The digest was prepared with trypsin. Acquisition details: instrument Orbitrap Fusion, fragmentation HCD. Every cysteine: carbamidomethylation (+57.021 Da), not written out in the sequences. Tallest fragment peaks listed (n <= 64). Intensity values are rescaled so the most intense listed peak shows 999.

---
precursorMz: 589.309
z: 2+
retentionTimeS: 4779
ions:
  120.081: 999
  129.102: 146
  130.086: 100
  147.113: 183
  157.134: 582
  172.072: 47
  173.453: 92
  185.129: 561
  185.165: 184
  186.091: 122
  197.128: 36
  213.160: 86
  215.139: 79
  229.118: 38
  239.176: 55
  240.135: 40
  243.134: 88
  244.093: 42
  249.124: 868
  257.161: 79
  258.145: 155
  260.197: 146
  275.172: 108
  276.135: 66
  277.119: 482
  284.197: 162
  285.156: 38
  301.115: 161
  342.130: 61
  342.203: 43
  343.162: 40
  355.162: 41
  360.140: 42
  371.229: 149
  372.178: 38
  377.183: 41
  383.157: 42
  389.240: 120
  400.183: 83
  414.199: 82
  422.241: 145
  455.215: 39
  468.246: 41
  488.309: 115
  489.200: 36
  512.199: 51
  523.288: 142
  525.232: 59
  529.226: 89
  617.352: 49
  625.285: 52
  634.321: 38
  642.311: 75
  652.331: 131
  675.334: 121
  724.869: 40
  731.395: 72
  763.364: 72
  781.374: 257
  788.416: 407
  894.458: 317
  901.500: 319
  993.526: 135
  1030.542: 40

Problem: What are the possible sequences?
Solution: FEIGNEVELK
Conf.: 99%

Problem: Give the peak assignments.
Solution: 147.113 = y1, 260.197 = y2, 389.240 = y3, 488.309 = y4, 617.352 = y5, 731.395 = y6, 788.416 = y7, 901.500 = y8, 1030.542 = y9, 277.119 = b2, 129.102 = y1-H2O, 130.086 = y1-NH3, 371.229 = y3-H2O, 249.124 = a2, 172.072 = GN internal, 215.139 = EI-CO internal, 229.118 = EV internal, 243.134 = EI internal, 244.093 = NE internal, 285.156 = IGN internal, 301.115 = GNE internal, 342.203 = VEL internal, 343.162 = NEV internal, 400.183 = GNEV internal, 414.199 = EIGN internal, 120.081 = F immonium

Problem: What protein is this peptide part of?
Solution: 4-hydroxy-3-methylbut-2-enyl diphosphate reductase (ispH, Q8RI52), residues 691 to 700.

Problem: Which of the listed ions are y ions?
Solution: y1, y2, y3, y4, y5, y6, y7, y8 and y9.